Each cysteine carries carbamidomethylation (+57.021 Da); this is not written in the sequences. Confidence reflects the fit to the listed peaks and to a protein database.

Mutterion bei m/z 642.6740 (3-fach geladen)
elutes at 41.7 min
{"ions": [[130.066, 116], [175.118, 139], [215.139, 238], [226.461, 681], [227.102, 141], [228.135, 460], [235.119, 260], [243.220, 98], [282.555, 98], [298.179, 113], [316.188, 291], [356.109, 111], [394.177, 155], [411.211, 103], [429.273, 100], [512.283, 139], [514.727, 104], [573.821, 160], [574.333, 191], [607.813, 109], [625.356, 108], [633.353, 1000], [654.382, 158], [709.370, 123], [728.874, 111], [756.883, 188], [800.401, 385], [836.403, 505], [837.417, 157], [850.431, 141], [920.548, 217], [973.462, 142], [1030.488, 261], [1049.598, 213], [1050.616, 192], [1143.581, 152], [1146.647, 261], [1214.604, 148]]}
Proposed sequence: LNVSGGAIALGHPFGMTGAR
P(correct): 90%
PTMs: none
Monoisotopic mass: 1924.9942 Da
Mass error: +3.1 ppm
Backbone bonds with an ion: 9 of 19
Order not fixed by the main ion series: L1-N2, G5-I8, P13-A19
Explained peaks: 836.403: y8 | 228.135: b2 | 800.401: y17++ | 1030.488: y10 | 756.883: y16++ | 1143.581: y11 | 1214.604: y12 | 973.462: y9 | 175.118: y1 | 607.813: y12++

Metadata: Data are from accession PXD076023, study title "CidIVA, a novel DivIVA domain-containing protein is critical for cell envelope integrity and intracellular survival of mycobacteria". Conditions of this sample: organism: Mycobacterium smegmatis; material: cell lysate immunoprecipitate; treatment: anti-FLAG pull-down; time: 12 h growth. Peptides were generated by digestion with trypsin. The mass spectrometer used was orbitrap, with HCD as the fragmentation method.